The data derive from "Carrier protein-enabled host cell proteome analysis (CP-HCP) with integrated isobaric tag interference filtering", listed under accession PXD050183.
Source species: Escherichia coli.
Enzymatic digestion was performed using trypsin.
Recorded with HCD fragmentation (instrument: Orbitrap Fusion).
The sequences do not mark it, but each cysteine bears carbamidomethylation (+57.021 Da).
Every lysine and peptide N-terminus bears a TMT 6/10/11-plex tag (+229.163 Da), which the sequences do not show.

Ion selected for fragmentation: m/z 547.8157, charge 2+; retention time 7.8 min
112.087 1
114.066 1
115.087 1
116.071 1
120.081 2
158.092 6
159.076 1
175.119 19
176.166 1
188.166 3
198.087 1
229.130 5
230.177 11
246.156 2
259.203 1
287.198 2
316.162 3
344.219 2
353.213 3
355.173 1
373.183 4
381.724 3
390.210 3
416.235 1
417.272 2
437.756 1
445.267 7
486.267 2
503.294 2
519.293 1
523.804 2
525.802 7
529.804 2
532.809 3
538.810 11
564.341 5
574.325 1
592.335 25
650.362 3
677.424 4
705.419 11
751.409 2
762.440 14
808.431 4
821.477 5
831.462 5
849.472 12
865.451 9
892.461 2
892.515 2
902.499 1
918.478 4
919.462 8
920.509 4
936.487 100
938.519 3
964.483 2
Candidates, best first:
- GGTFLGSAR (prob. 99%)
PTMs: only the fixed ones; Molecular formula: C45[13C]4H80N13[15N]O14; Intensity explained: 47%; Bonds covered: 8 of 8; Organism: Escherichia coli; Residues the ladder does not order: none
Assigned peaks: immonium R-NH3 (112.087) | immonium F (120.081) | y(1)-NH3 (158.092) | int GT (159.076) | y(1) (175.119) | y(2)-NH3 (229.130) | y(2) (246.156) | y(3)-NH3 (316.162) | b(2) (344.219) | y(4)-NH3 (373.183) | y(4) (390.210) | a(3) (417.272) | b(3) (445.267) | y(5)-NH3 (486.267) | y(5) (503.294) | precursor-H2O^2+ (538.810) | b(4)-H2O (574.325) | b(4) (592.335) | y(6) (650.362) | a(5) (677.424) | b(5) (705.419) | y(7) (751.409) | b(6) (762.440) | y(8) (808.431) | a(7) (821.477) | b(7)-H2O (831.462) | b(7) (849.472) | a(8) (892.515) | b(8)-H2O (902.499) | b(8) (920.509)